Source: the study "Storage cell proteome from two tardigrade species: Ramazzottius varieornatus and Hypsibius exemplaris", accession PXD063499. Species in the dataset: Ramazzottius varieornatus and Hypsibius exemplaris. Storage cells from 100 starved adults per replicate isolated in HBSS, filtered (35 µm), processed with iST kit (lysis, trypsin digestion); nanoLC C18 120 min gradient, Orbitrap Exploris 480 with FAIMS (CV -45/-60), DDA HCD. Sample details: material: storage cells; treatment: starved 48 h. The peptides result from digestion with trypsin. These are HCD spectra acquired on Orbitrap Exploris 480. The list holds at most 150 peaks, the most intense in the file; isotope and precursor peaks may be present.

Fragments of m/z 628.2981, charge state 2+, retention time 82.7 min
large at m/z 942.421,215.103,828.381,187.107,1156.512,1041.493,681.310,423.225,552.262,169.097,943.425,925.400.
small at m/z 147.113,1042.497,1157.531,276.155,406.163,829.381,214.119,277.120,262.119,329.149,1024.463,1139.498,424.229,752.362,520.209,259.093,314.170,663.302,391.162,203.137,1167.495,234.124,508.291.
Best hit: VDVNFEEFEK
Certainty: 0.99
Lower-ranked matches: none in contention
Mods: none
Elemental formula: C57H82N12O20
Theoretical neutral mass: 1254.5768 Da
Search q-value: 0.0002
Source protein: Arf-GAP domain-containing protein (RvY_17368-1, A0A1D1W7S8)
Location: 248-257
Measured neutral mass: 1254.582 Da
Residues the ladder does not order: none
Peak identities: y7 = 942.42, b2 = 215.10, y6 = 828.38, a2 = 187.11, y9 = 1156.51, y8 = 1041.49, y5 = 681.31, y3 = 423.23, y4 = 552.26, y7 13C = 943.43, y7-NH3 = 925.40, y1 = 147.11, y8 13C = 1042.50, y2 = 276.16, internal-FEE = 406.16, y6 13C = 829.38, internal-VN = 214.12, internal-FE = 277.12, internal-NF = 262.12, internal-DVN = 329.15, y8-NH3 = 1024.46, y9-NH3 = 1139.50, y3 13C = 424.23, internal-EE = 259.09, b3 = 314.17, y5-H2O = 663.30, internal-NFE = 391.16, internal-NF-CO = 234.12